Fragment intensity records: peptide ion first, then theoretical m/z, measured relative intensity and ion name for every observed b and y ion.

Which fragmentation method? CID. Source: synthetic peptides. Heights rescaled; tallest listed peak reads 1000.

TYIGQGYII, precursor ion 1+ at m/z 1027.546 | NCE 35
378.202|30 "b3"
435.224|20 "b4"
563.282|70 "b5"
593.329|50 "y5"
620.304|50 "b6"
650.351|210 "y6"
763.435|300 "y7"
783.367|400 "b7"
896.451|1000 "b8"

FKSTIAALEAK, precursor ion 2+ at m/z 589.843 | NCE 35
218.150|60 "y2"
276.171|230 "b2"
347.193|20 "y3"
363.203|40 "b3"
460.277|40 "y4"
464.250|20 "b4"
481.271|10 "b9 2+"
516.308|80 "y10 2+"
516.790|20 "b10 2+"
531.314|60 "y5"
577.334|80 "b5"
602.351|170 "y6"
648.372|30 "b6"
715.435|70 "y7"
719.409|30 "b7"
816.483|170 "y8"
832.493|40 "b8"
903.515|1000 "y9"
961.535|140 "b9"
1031.609|20 "y10"
1032.572|40 "b10"

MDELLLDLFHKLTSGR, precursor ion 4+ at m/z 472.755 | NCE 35
175.119|20 "y1"
247.075|60 "b2"
267.156|20 "y5 2+"
315.847|30 "y8 3+"
319.172|30 "y3"
331.203|40 "y6 2+"
353.542|60 "y9 3+"
376.117|30 "b3"
391.884|50 "y10 3+"
399.733|70 "y7 2+"
420.220|70 "y4"
429.579|130 "y11 3+"
452.572|10 "b11 3+"
489.201|40 "b4"
490.267|20 "b12 3+"
504.968|130 "y13 3+"
529.809|90 "y9 2+"
533.304|60 "y5"
547.982|150 "y14 3+"
586.325|1000 "y15 3+"
587.322|470 "y10 2+"
602.285|80 "b5"
643.864|240 "y11 2+"
661.399|80 "y6"
700.406|150 "y12 2+"
715.370|10 "b6"
756.948|80 "y13 2+"
830.396|40 "b7"

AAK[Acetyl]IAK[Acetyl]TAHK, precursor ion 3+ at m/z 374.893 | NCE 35
143.081|90 "b2"
147.113|20 "y1"
228.632|10 "y4 2+"
284.172|40 "y2"
313.187|190 "b3"
313.685|20 "y5 2+"
334.211|10 "b6 2+"
349.203|90 "y6 2+"
355.209|50 "y3"
405.745|380 "y7 2+"
426.271|40 "b4"
456.257|90 "y4"
488.782|20 "b9 2+"
490.798|1000 "y8 2+"
497.308|50 "b5"
526.317|330 "y9 2+"
626.362|30 "y5"
697.399|70 "y6"
810.483|10 "y7"

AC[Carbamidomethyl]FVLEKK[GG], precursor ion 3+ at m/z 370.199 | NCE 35
195.129|50 "y2 2+"
232.075|370 "b2"
259.650|80 "y3 2+"
261.156|30 "y1"
316.192|340 "y4 2+"
379.143|210 "b3"
389.251|560 "y2"
424.720|40 "b7 2+"
439.261|1000 "y6 2+"
478.212|960 "b4"
518.293|950 "y3"
519.276|440 "y7 2+"
591.296|210 "b5"
631.377|370 "y4"
720.339|20 "b6"
730.446|20 "y5"

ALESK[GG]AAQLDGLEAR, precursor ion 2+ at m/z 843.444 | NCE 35
246.156|80 "y2"
314.171|50 "b3"
375.199|220 "y3"
401.203|110 "b4"
488.283|50 "y4"
513.783|30 "b9 2+"
545.304|800 "y5"
643.341|360 "b5"
660.331|740 "y6"
686.863|550 "y12 2+"
714.378|360 "b6"
751.384|280 "y13 2+"
756.389|20 "b14 2+"
773.415|770 "y7"
785.415|320 "b7"
807.926|50 "y14 2+"
901.474|600 "y8"
913.474|280 "b8"
972.511|980 "y9"
1026.558|370 "b9"
1043.548|1000 "y10"
1141.585|400 "b10"
1198.606|30 "b11"
1285.686|80 "y11"
1311.690|210 "b12"
1372.718|100 "y12"
1440.733|160 "b13"
1501.760|20 "y13"
1511.770|90 "b14"

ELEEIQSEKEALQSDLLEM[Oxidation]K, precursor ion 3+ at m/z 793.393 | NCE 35
243.134|10 "b2"
294.148|150 "y2"
372.177|50 "b3"
423.191|370 "y3"
426.213|20 "y7 2+"
490.242|130 "y8 2+"
501.219|60 "b4"
536.275|420 "y4"
546.784|90 "y9 2+"
582.302|40 "y10 2+"
608.291|100 "b10 2+"
614.303|100 "b5"
643.809|440 "b11 2+"
646.824|20 "y11 2+"
649.359|260 "y5"
700.351|420 "b12 2+"
710.871|110 "y12 2+"
742.362|100 "b6"
764.386|960 "y6"
775.393|220 "y13 2+"
807.896|100 "b14 2+"
818.909|330 "y14 2+"
829.394|30 "b7"
851.418|960 "y7"
865.410|310 "b15 2+"
882.938|360 "y15 2+"
921.952|460 "b16 2+"
939.480|220 "y16 2+"
958.436|60 "b8"
978.494|720 "b17 2+"
979.477|1000 "y8"
1004.001|200 "y17 2+"
1043.015|240 "b18 2+"
1068.522|360 "y18 2+"
1086.531|20 "b9"
1092.561|180 "y9"
1163.598|20 "y10"
1215.574|30 "b10"
1286.611|150 "b11"
1399.695|120 "b12"

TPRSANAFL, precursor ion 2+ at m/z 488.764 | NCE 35
279.170|250 "y2"
350.207|110 "y3"
355.209|40 "b3"
423.217|1000 "b8 2+"
438.240|20 "y8 2+"
442.241|10 "b4"
464.250|20 "y4"
513.278|30 "b5"
622.320|10 "y6"
627.321|80 "b6"
698.358|540 "b7"
845.426|260 "b8"

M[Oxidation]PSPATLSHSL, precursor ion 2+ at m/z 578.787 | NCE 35
219.134|50 "y2"
245.095|500 "b2"
332.127|200 "b3"
356.193|110 "y3"
364.701|20 "y7 2+"
413.227|110 "y8 2+"
429.180|40 "b4"
443.225|230 "y4"
456.743|360 "y9 2+"
469.724|310 "b9 2+"
500.217|90 "b5"
505.269|60 "y10 2+"
513.240|490 "b10 2+"
556.309|460 "y5"
601.265|30 "b6"
657.357|220 "y6"
714.349|70 "b7"
728.394|100 "y7"
801.381|120 "b8"
825.446|1000 "y8"
912.479|320 "y9"
938.440|50 "b9"
1009.531|90 "y10"

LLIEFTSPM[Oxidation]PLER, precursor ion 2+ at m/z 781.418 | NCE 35
227.175|20 "b2"
304.162|50 "y2"
340.259|50 "b3"
423.213|10 "y7 2+"
469.302|80 "b4"
473.737|20 "y8 2+"
514.298|330 "y4"
547.271|20 "y9 2+"
611.792|20 "y10 2+"
616.370|160 "b5"
661.334|40 "y5"
668.334|210 "y11 2+"
717.418|240 "b6"
724.876|20 "y12 2+"
758.387|1000 "y6"
804.450|140 "b7"
845.419|770 "y7"
901.503|10 "b8"
946.466|580 "y8"
1048.538|200 "b9"
1093.535|330 "y9"
1222.577|220 "y10"
1258.675|60 "b11"
1335.661|40 "y11"
1387.718|80 "b12"

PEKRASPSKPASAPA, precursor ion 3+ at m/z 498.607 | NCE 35
187.108|230 "y2"
413.227|10 "y9 2+"
416.214|100 "y5"
456.743|20 "y10 2+"
491.277|10 "b9 2+"
492.261|70 "y11 2+"
539.804|10 "b10 2+"
570.312|30 "y12 2+"
575.322|30 "b11 2+"
618.838|150 "b12 2+"
641.362|10 "y7"
654.357|1000 "b13 2+"

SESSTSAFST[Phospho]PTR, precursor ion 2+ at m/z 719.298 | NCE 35
217.082|120 "b2"
276.167|140 "y2"
304.114|110 "b3"
373.219|660 "y3"
391.146|50 "b4"
394.671|40 "y6 2+"
430.189|40 "y7 2+"
473.705|120 "y8 2+"
492.194|100 "b5"
524.229|80 "y9 2+"
554.233|480 "y4"
567.745|70 "y10 2+"
579.226|90 "b6"
611.261|520 "y11 2+"
641.265|780 "y5"
650.263|150 "b7"
675.782|310 "y12 2+"
788.334|1000 "y6"
797.331|180 "b8"
859.371|470 "y7"
884.363|100 "b9"
946.403|630 "y8"
1047.451|290 "y9"
1065.377|40 "b10"
1134.483|190 "y10"
1162.430|20 "b11"
1221.515|260 "y11"